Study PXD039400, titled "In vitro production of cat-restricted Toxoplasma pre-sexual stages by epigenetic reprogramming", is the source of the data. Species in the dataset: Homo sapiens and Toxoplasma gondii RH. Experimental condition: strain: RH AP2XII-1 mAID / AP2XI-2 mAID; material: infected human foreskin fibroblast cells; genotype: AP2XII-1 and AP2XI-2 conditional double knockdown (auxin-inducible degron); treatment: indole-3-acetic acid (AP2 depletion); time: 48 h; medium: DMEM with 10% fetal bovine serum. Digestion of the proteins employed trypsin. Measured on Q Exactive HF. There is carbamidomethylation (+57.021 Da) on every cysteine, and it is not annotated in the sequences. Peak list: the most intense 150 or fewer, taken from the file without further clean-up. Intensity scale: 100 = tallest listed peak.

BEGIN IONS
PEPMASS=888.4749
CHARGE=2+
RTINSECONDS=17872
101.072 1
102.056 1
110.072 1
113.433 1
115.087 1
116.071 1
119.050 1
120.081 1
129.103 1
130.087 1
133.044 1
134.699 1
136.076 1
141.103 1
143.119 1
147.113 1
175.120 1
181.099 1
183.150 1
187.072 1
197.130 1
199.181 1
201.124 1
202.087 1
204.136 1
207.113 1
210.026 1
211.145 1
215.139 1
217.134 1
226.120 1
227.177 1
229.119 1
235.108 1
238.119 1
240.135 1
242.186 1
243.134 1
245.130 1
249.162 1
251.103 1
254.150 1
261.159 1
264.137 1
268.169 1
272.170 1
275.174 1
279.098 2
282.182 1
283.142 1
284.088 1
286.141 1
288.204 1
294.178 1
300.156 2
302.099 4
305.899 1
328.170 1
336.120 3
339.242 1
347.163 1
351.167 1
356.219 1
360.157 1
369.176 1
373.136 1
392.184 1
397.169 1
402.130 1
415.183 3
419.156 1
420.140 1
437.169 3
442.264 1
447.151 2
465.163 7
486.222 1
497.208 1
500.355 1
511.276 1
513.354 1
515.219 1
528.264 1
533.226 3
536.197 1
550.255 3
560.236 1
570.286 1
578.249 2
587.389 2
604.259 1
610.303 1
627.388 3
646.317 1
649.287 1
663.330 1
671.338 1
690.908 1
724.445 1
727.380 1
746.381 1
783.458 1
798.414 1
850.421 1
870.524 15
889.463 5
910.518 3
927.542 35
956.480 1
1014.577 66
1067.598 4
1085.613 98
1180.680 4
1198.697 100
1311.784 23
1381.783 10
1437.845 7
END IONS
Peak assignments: 175.12 = y1, 288.20 = y2, 500.36 = y4, 587.39 = y5, 870.52 = y7, 927.54 = y8, 1014.58 = y9, 1085.61 = y10, 1198.70 = y11, 1311.78 = y12, 279.10 = b2, 336.12 = b3, 465.16 = b4, 578.25 = b5, 910.52 = y8-17, 1067.60 = y10-18, 1180.68 = y11-18, 447.15 = b4-18, 560.24 = b5-18, 251.10 = a2, 437.17 = a4, 550.26 = a5, 187.07 = int(GE), 199.18 = int(IL-28), 201.12 = int(SL), 215.14 = int(EI-28), 227.18 = int(IL), 243.13 = int(EI), 284.09 = int(DGE-18), 300.16 = int(GEI), 302.10 = int(DGE), 356.22 = int(EIL), 415.18 = int(DGEI), 102.06 = Imm-E, 136.08 = Imm-Y
Sequence: YDGEILASGPWSLVLR 99%
Modified residues: none
Chemical formula: C82H126N20O24
Protein match: non-specific serine/threonine protein kinase (BN1205_056070, B9QIR6)
Stretches of unproven order: Y1-D2, P10-W11, L13-V14